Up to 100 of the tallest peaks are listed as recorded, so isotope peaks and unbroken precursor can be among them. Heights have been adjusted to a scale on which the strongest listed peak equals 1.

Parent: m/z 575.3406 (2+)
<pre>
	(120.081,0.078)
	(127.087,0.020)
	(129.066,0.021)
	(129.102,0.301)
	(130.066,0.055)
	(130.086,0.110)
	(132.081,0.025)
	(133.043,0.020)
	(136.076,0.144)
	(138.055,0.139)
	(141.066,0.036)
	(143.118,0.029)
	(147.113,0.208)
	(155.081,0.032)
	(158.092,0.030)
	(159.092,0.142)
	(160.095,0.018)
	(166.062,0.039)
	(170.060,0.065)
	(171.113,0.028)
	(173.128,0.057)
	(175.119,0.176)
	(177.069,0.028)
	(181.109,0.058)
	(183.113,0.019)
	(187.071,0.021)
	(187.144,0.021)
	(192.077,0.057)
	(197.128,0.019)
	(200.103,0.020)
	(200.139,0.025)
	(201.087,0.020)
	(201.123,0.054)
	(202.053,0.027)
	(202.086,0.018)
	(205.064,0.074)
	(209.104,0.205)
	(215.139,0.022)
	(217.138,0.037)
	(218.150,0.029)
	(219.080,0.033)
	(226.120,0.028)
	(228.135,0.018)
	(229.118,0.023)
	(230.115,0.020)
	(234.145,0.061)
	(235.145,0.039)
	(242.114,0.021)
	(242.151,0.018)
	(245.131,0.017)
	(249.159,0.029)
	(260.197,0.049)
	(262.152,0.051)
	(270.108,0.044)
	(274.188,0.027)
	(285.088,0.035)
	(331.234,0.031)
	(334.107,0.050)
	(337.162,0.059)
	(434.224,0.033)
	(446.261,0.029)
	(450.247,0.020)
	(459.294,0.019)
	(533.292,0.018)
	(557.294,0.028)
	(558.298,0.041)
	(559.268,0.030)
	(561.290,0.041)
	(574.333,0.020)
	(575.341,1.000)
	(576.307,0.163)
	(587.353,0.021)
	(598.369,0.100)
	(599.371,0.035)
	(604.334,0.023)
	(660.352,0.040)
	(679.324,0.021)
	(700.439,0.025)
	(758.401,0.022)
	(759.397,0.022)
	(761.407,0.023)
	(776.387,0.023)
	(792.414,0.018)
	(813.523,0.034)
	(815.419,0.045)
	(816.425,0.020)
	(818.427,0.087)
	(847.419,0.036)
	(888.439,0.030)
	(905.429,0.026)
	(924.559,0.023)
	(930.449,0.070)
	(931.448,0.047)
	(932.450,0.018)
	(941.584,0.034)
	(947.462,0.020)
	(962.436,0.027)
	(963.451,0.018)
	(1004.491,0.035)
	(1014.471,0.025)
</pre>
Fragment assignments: 147.113 -> y1; 260.197 -> y2; 459.294 -> y4; 587.353 -> y5; 700.439 -> y6; 813.523 -> y7; 941.584 -> y8; 209.104 -> b2; 337.162 -> b3; 450.247 -> b4; 129.102 -> y1-H2O; 130.086 -> y1-NH3; 924.559 -> y8-NH3; 181.109 -> a2; 575.341 -> parent²⁺
Potential peptides:
- AHQIIQAQIK: near certain
Mods: none | Formula: C51H88N16O14 | Calculated mass: 1148.6666 Da | Error: +0.0 ppm | Explained intensity: 39% | Bonds covered: 7 of 9 | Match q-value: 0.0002 | Measured neutral mass: 1148.667 Da | Stretches of unproven order: A1-H2, A7-Q8

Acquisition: The enzyme used for digestion was trypsin. Recorded with HCD fragmentation (instrument: Q Exactive HF).